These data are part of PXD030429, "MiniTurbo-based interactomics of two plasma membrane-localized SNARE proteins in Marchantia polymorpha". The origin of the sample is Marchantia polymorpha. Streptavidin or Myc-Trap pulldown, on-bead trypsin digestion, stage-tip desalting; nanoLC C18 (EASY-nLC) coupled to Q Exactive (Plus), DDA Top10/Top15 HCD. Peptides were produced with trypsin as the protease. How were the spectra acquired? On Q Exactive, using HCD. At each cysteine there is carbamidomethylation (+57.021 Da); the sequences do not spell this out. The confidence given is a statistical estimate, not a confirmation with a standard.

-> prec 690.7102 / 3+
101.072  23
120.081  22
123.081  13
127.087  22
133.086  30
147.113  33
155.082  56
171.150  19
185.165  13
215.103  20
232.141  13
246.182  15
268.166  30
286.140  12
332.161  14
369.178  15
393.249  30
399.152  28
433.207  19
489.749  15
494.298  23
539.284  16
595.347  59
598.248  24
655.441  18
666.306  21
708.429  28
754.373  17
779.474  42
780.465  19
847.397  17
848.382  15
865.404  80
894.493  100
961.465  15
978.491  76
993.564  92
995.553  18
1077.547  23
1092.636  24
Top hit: GPLPDADAQLVVDALTTFVK 99%
Modifications: none; Formula: C94H152N22O30; Monoisotopic mass: 2069.1045 Da; Mass error: +2.1 ppm; Source protein: Uncharacterized protein (MARPO_0112s0050, A0A2R6WC40); Species: Marchantia polymorpha; Specificity: one end was not made by the enzyme; Order not fixed by the main ion series: G1-P2, P4-D7, A8-Q9
Labelled peaks: y1 147.113, y2 246.182, y3 393.249, y4 494.298, y5 595.347, y6 708.429, y7 779.474, y8 894.493, y9 993.564, y10 1092.636, b2 155.082, b3 268.166, b7 666.306, b9 865.404, b10 978.491, b11 1077.547, b9-H2O 847.397, b9-NH3 848.382, b10-NH3 961.465, a2 127.087, VD internal 215.103, VDA internal 286.140, PDAD internal 399.152, PDADAQ internal 598.248, imm Q 101.072, imm F 120.081